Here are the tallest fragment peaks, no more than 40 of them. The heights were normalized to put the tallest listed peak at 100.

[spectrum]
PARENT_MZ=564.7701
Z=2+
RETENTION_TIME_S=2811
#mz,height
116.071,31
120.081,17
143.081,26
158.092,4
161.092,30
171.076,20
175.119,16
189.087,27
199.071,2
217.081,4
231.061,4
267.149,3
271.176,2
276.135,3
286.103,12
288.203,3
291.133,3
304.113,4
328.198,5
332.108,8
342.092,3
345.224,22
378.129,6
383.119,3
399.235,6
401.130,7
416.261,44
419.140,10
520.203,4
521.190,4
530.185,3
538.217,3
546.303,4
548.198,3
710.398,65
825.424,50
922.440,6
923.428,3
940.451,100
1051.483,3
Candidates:
* STDDFFAGLR	0.99
Mods: none | Chemical formula: C50H73N13O17 | Theoretical neutral mass: 1127.5247 Da | Mass error: +0.8 ppm | Explained intensity: 85% | Backbone bonds with an ion: 7 of 9 | Source protein: WD repeat-containing protein 55 (WDR55, Q9H6Y2) | Protein's organism: Homo sapiens
Annotation:
m/z 120.081: imm F
m/z 158.092: y1-NH3
m/z 161.092: a2
m/z 171.076: b2-H2O
m/z 175.119: y1
m/z 189.087: b2
m/z 199.071: int TD-H2O
m/z 217.081: int TD
m/z 231.061: int DD
m/z 271.176: y2-NH3
m/z 276.135: int FAG
m/z 286.103: b3-H2O
m/z 288.203: y2
m/z 304.113: b3
m/z 328.198: y3-NH3
m/z 332.108: int TDD
m/z 345.224: y3
m/z 378.129: int DDF
m/z 399.235: y4-NH3
m/z 401.130: b4-H2O
m/z 416.261: y4
m/z 419.140: b4
m/z 546.303: y5-NH3
m/z 548.198: b5-H2O
m/z 710.398: y6
m/z 825.424: y7
m/z 922.440: y8-H2O
m/z 923.428: y8-NH3
m/z 940.451: y8

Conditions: The biological material was derived from Homo sapiens. Ion dissociation was performed by HCD.